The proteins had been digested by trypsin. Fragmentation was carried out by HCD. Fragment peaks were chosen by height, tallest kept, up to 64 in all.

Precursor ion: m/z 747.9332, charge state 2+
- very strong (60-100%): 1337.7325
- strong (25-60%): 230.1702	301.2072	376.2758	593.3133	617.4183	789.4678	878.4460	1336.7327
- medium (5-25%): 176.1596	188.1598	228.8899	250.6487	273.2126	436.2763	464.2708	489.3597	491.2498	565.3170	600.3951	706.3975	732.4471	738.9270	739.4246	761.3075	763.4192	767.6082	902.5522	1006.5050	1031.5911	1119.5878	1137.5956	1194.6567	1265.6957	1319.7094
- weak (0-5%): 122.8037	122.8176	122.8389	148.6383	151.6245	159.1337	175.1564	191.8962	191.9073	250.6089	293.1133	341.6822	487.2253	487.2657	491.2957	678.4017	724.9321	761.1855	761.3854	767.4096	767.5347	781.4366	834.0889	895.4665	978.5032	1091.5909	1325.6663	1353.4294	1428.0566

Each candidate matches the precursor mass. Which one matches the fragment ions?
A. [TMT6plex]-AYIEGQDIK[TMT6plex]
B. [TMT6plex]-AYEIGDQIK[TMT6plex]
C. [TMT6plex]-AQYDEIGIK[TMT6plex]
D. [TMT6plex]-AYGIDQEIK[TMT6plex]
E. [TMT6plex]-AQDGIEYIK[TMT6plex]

B.

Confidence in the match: 99%
Fragment ions: 230.1702 cleaved tag | 273.2126 a1 | 293.1133 internal YE | 301.2072 b1 | 376.2758 y1 | 436.2763 a2 | 464.2708 b2 | 489.3597 y2 | 565.3170 a3 | 593.3133 b3 | 600.3951 y3-NH3 | 617.4183 y3 | 678.4017 a4 | 706.3975 b4 | 732.4471 y4 | 738.9270 precursor-H2O 2+ | 739.4246 precursor-NH3 2+ | 763.4192 b5 | 789.4678 y5 | 878.4460 b6 | 902.5522 y6 | 978.5032 a7 | 1006.5050 b7 | 1031.5911 y7 | 1091.5909 a8 | 1119.5878 b8 | 1194.6567 y8